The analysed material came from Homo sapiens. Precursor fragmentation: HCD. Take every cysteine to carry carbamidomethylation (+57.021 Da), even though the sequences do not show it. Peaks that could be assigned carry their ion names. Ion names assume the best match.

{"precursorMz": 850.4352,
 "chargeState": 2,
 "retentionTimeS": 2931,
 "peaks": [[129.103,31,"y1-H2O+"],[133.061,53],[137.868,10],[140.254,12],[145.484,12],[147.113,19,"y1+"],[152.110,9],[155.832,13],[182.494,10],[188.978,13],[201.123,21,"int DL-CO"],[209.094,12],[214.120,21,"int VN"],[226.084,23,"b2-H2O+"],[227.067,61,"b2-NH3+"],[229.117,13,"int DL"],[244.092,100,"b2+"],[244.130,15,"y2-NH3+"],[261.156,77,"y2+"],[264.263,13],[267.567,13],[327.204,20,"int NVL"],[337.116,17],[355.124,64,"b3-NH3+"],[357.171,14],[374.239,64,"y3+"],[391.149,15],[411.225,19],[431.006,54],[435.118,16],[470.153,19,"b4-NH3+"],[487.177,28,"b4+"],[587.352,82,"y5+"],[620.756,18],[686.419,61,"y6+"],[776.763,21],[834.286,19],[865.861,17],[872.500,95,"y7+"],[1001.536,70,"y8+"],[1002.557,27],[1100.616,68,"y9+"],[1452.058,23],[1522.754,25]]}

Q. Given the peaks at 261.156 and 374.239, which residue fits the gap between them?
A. Peak-to-peak difference 113.083; matches leucine or isoleucine (L/I), residue mass 113.084.

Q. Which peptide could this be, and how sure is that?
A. {"DQQDLVEWVNVLNK": "high, 99%"}

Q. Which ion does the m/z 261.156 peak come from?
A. The peak at m/z 261.156 belongs to y2+, i.e. the last 2 residues (NK), charge 1+.

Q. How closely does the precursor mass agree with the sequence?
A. Using the theoretical m/z of 850.4361, one obtains an error of -1.1 ppm.